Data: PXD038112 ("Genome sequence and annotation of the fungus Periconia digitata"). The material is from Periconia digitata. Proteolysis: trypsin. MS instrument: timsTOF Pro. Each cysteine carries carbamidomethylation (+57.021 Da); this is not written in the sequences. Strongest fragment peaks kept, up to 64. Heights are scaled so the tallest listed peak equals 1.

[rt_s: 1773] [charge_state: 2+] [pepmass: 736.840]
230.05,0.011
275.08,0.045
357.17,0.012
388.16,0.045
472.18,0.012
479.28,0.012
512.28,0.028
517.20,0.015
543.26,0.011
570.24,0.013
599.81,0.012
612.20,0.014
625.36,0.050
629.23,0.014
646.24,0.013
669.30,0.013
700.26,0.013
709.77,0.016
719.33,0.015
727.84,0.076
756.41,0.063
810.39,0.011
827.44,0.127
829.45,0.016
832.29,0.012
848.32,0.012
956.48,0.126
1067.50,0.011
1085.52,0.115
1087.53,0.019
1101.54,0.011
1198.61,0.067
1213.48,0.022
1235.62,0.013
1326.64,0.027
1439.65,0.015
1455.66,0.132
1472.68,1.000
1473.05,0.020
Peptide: CNLEEAMIDHLK - 0.99
Modified residues: only the fixed ones; Monoisotopic mass: 1471.6799 Da; Share of listed intensity explained: 83%; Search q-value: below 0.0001; Source protein: Rho-GTPase-activating protein 8 (PDIGIT_LOCUS14780, A0A9W4USM2); Residues: 374-385; Species: Periconia digitata; Measured neutral mass: 1471.665 Da; Residues whose order the peaks leave open: C1-N2, D9-H10, L11-K12
Ions assigned: 512.28 is y4, 625.36 is y5, 756.41 is y6, 827.44 is y7, 956.48 is y8, 1085.52 is y9, 543.26 is y9 2+, 1198.61 is y10, 599.81 is y10 2+, 275.08 is b2, 388.16 is b3, 517.20 is b4, 646.24 is b5, 848.32 is b7, 1213.48 is b10, 1067.50 is y9-H2O, 629.23 is b5-NH3, 700.26 is b6-NH3, 727.84 is precursor-H2O 2+, 1472.68 is precursor